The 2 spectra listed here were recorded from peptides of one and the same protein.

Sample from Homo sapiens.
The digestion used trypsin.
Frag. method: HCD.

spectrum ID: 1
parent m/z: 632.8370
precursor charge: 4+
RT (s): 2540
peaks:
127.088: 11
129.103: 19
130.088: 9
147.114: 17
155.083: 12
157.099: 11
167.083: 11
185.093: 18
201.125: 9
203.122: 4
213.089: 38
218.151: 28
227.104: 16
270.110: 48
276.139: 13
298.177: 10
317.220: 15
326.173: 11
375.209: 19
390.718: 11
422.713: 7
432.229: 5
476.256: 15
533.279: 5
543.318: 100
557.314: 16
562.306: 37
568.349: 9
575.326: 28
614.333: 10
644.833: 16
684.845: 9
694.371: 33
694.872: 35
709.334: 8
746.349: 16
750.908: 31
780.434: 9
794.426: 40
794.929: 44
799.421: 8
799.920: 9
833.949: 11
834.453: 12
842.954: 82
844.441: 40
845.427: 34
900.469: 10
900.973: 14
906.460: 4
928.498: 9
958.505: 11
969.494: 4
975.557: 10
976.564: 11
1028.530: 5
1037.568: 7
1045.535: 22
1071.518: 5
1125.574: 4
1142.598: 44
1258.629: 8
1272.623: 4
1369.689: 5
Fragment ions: [(127.088, "GP-CO internal"), (129.103, "y1-H2O"), (130.088, "y1-NH3"), (147.114, "y1"), (155.083, "GP internal"), (157.099, "VG internal"), (167.083, "PS-H2O internal"), (185.093, "PS internal"), (201.125, "y2-NH3"), (213.089, "PD internal"), (218.151, "y2"), (227.104, "PE internal"), (270.110, "GPD internal"), (276.139, "b2"), (298.177, "PSL internal"), (317.220, "y3"), (326.173, "PEV internal"), (375.209, "b3"), (422.713, "b8++"), (476.256, "b4"), (543.318, "y5"), (557.314, "b5-H2O"), (562.306, "y15+++"), (568.349, "b6-CH4SO"), (575.326, "b5"), (614.333, "b6-H2O"), (644.833, "y11++"), (694.371, "y12++"), (694.872, "y12++ 13C"), (750.908, "y13++"), (780.434, "b8-CH4SO"), (794.426, "y14++"), (794.929, "y14++ 13C"), (833.949, "y15-H2O++"), (834.453, "y15-H2O++ 13C"), (842.954, "y15++"), (900.469, "y16++"), (900.973, "y16++ 13C"), (969.494, "y9")]
Peptide call: M[Oxidation]KVTVGPDPSLVYRPDVDPEVAK - near certain

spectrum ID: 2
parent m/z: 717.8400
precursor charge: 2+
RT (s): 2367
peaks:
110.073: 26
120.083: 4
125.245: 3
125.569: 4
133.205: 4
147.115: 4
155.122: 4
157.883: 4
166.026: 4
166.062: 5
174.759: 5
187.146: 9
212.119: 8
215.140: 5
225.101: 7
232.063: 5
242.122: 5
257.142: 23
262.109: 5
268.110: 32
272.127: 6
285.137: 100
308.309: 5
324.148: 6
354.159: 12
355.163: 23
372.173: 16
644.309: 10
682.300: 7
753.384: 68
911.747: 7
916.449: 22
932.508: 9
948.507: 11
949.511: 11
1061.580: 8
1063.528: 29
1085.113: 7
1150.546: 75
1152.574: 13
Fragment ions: [(110.073, "H immonium"), (120.083, "F immonium"), (225.101, "HS internal"), (257.142, "a2"), (285.137, "b2"), (324.148, "WH internal"), (354.159, "b3-H2O"), (372.173, "b3"), (644.309, "y10++"), (682.300, "b5"), (753.384, "y6"), (916.449, "y7"), (1063.528, "y8"), (1150.546, "y9")]
Peptide call: FHSFYPWHTGR - very likely

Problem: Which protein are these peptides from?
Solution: Inositol oxygenase (MIOX, Q9UGB7).

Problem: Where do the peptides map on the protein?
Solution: MKVTVGPDPSLVYRPDVDPEVAK (1-23), FHSFYPWHTGR (219-229).

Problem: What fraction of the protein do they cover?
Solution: The protein has 285 residues and they cover 34 of them (12%).